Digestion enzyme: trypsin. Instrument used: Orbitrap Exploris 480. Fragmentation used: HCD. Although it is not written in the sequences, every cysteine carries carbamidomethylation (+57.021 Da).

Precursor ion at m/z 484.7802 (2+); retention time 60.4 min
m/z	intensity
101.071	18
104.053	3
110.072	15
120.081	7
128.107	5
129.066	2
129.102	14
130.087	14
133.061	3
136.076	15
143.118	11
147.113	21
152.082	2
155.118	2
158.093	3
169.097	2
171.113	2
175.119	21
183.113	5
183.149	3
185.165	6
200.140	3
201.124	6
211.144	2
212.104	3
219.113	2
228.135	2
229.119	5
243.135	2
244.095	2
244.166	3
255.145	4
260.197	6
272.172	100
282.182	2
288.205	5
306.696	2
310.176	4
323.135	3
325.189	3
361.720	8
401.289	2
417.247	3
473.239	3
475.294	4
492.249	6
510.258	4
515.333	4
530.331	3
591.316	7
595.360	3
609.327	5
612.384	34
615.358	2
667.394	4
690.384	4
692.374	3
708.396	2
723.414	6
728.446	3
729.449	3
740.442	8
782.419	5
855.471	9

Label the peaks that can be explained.
612.384	y5+
175.119	y1+
101.071	imm. Q
855.471	y7+
740.442	y6+
201.124	a2+
723.414	y6-NH3+
229.119	b2+
288.205	y2+
515.333	y4+
158.093	y1-NH3+
325.189	internal-PNL
595.360	y5-NH3+
401.289	y3+
306.696	y5++

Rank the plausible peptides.
LDQPNLLR (0.99)

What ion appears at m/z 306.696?
m/z 306.696, ion y5++, the last 5 residues (PNLLR), charge 2+.

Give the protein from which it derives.
Nardilysin (A0A8R2M1I9), residues 663 to 670.

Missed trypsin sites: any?
No.